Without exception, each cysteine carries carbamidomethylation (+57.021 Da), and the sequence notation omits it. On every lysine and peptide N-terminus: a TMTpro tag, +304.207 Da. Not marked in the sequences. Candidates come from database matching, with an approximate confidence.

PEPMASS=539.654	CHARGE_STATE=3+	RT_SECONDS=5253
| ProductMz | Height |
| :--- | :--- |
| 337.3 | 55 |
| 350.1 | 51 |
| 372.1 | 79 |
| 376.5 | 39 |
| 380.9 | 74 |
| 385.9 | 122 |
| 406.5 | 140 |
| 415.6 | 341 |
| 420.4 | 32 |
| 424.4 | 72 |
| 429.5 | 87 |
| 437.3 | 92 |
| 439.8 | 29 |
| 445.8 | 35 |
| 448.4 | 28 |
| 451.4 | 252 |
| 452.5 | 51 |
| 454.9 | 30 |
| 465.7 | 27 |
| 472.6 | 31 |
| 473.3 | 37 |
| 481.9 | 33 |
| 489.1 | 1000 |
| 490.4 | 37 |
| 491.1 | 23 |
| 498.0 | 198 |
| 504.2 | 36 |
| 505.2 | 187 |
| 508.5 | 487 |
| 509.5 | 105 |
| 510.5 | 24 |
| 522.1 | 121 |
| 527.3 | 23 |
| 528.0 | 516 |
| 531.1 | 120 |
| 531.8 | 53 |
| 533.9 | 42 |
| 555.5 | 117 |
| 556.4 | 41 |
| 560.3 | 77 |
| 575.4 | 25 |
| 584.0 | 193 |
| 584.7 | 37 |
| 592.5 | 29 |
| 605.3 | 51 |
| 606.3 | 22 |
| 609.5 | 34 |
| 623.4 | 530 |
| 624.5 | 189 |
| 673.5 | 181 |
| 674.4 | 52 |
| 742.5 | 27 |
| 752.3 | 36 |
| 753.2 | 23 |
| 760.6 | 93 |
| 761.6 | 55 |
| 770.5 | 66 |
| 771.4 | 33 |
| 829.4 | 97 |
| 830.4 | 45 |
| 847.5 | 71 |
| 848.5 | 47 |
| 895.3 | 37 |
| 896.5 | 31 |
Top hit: AIALSSFDGK (prob. 0.99)
Modified residues: only the fixed ones
Monoisotopic mass: 1615.9431 Da
Cleavages seen: 7 of 9
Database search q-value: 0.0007
From protein: Tubby-related protein 1 (Tulp1, Q9Z273)
Residues: 530-539
Observed mass: 1615.940 Da
Cleavage: one end was not made by the enzyme
Residues whose order the peaks leave open: A1-A3
Peak labels: 489.1 b7-H2O 2+; 623.4 y3; 508.5 y2; 415.6 b6-H2O 2+; 451.4 y1; 498.0 b7 2+; 584.0 b9 2+; 624.5 y3 M+1; 673.5 b4; 385.9 y4 2+; 555.5 b8 2+; 509.5 y2 M+1; 760.6 b5; 429.5 y5 2+; 560.3 b3; 847.5 b6; 770.5 y4; 761.6 b5 M+1; 674.4 b4 M+1; 452.5 y1 M+1; 848.5 b6 M+1; 771.4 y4 M+1

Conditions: Organism of origin: Mus musculus. Recorded for this sample: material: retina; mixed conditions: nine mouse strains at 4, 12 and 18 months, both sexes, plus pooled carrier channel. Digestion protease: trypsin. Fragmentation: CID; instrument: Orbitrap Eclipse. Expect fragment mass errors of up to 0.5 m/z.